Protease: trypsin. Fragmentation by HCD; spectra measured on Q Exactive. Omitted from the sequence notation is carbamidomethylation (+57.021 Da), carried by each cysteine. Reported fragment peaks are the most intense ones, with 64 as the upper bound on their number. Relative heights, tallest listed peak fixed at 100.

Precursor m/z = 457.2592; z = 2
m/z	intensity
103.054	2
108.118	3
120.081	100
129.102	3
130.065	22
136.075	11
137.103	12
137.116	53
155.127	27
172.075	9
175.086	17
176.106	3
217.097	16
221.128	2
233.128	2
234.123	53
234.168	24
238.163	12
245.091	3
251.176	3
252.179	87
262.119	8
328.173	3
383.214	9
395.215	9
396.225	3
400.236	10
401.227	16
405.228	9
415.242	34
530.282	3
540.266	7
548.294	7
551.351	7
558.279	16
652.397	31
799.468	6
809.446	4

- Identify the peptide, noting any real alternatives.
  NFTK(+8.01)YPK(+8.01) (confidence 99%)

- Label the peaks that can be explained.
  120.081: Imm-F
136.075: Imm-Y
137.116: y1-18
155.127: y1
234.123: a2
234.168: y2-18
238.163: internal-TK(+8.01)
245.091: b2-17
252.179: y2
262.119: b2
383.214: internal-TK(+8.01)Y-18
400.236: y6^2
401.227: internal-TK(+8.01)Y
415.242: y3
548.294: internal-FTK(+8.01)Y
551.351: y4
652.397: y5
799.468: y6